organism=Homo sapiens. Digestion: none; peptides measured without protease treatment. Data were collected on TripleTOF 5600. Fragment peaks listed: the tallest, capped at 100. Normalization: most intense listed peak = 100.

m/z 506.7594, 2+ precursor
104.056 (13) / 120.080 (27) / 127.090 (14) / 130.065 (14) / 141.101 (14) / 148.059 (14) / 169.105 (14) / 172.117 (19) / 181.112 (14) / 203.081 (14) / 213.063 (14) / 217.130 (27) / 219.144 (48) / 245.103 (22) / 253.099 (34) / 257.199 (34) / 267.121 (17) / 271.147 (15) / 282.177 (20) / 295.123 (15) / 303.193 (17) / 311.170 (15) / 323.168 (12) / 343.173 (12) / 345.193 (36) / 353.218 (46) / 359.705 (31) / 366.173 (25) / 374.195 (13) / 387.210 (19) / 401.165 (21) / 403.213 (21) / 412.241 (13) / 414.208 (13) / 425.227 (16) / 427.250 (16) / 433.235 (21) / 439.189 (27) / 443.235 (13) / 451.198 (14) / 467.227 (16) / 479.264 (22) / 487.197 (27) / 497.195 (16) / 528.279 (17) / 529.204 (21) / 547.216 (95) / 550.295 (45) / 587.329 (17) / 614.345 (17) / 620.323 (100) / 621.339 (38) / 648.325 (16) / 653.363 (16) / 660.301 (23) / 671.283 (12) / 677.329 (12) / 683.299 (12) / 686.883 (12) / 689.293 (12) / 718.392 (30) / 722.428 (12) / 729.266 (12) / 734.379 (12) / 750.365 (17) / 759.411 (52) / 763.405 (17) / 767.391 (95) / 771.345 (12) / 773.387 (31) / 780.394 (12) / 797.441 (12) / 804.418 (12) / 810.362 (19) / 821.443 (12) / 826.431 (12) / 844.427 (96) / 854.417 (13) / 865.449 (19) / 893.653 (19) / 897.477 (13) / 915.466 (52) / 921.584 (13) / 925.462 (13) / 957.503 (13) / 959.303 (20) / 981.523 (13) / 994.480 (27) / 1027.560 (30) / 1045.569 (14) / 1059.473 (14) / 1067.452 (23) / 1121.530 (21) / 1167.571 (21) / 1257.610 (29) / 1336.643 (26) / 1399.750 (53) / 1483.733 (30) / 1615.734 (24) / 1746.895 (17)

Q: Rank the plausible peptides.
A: PAAIIHDFE
Confidence in the match: very strong
Other contenders: none in contention

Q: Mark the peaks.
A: 844.43 is y(7); 547.22 is y(4); 915.47 is y(8); 353.22 is b(4); 359.71 is b(7) 2+; 773.39 is y(6); 718.39 is b(7); 120.08 is imm(F); 366.17 is int(IHD); 660.30 is y(5); 479.26 is int(IIHD); 529.20 is y(4)-H2O; 433.24 is b(8) 2+; 865.45 is b(8); 295.12 is y(2); 148.06 is y(1); 141.10 is a(2); 897.48 is y(8)-H2O; 826.43 is y(7)-H2O

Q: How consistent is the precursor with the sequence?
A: m/z calculated: 506.7585. Resulting error: +1.7 ppm.

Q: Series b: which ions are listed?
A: b4, b7 and b8.

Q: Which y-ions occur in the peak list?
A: y1, y2, y4, y5, y6, y7 and y8.